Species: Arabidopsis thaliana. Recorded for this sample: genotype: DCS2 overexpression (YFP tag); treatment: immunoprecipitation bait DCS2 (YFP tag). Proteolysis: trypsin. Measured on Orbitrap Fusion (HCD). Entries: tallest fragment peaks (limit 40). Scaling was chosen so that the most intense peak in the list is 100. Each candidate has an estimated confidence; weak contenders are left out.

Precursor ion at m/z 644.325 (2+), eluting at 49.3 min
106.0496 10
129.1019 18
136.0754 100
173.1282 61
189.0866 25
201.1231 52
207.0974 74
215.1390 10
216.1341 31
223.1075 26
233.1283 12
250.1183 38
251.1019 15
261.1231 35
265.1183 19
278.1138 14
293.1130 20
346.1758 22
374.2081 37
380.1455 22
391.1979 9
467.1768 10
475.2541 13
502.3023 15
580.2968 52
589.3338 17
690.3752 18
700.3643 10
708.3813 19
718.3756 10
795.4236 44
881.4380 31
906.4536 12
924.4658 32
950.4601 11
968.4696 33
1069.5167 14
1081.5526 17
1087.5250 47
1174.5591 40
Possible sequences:
* ISYESKPYITS (confidence 0.99)
PTMs: none
Theoretical neutral mass: 1286.6394 Da
Precursor neutral mass: 1286.635 Da
Specificity: one end was not made by the enzyme
Residues the ladder does not order: S5-K6, P7-Y8
Labelled peaks: 106.0496 y1; 207.0974 y2; 580.2968 y5; 795.4236 y7; 924.4658 y8; 1087.5250 y9; 1174.5591 y10; 201.1231 b2; 968.4696 b8; 1081.5526 b9; 189.0866 y2-18; 690.3752 y6-18; 906.4536 y8-18; 1069.5167 y9-18; 346.1758 b3-18; 950.4601 b8-18; 173.1282 a2; 215.1390 IT internal; 216.1341 SK internal; 223.1075 SY-28 internal; 233.1283 PY-28 internal; 251.1019 SY internal; 261.1231 PY internal; 265.1183 YE-28 internal; 293.1130 YE internal; 374.2081 PYI internal; 380.1455 SYE internal; 467.1768 SYES internal; 475.2541 PYIT internal; 502.3023 KPYI internal; 136.0754 Y immonium